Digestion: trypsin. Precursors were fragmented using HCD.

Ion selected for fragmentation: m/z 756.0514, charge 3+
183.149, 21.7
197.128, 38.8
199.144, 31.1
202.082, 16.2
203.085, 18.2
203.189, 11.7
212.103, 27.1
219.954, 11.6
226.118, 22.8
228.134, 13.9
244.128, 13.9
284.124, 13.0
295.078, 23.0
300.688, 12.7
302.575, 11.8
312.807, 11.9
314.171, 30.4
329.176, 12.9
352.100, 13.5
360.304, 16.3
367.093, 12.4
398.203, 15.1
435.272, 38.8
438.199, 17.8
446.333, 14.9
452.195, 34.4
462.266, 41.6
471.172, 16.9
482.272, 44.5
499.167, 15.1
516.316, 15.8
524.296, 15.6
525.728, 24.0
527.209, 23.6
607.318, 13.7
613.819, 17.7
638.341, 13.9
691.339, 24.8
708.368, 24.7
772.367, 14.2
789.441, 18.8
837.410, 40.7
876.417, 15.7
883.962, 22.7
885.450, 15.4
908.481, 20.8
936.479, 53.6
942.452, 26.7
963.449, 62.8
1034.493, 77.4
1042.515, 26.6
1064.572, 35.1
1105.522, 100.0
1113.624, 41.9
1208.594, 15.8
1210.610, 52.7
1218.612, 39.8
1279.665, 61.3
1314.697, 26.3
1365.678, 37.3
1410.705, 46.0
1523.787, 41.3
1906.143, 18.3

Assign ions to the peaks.
199.144	b2+
226.118	internal GSV-H2O
244.128	internal GSV
314.171	b3+
435.272	y3+
607.318	y5+
691.339	y6-NH3+
708.368	y6+
837.410	y7+
883.962	y16++
936.479	y8+
1064.572	y9+
1279.665	y11+
1410.705	y12+
1523.787	y13+

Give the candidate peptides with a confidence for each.
* VVDADGSVLMSQKVETGDIFR (confidence 0.99)
Probable co-eluting peptide: M[Oxidation]M[Oxidation]GFPIGHFIAASNANDSVTR (3+, m/z 756.69): b2+ 295.078, b3+ 352.100, y4+ 462.266, b4+ 499.167, y8+ 876.417, y9+ 963.449, y10+ 1034.493, y11+ 1105.522, y12+ 1218.612, y13+ 1365.678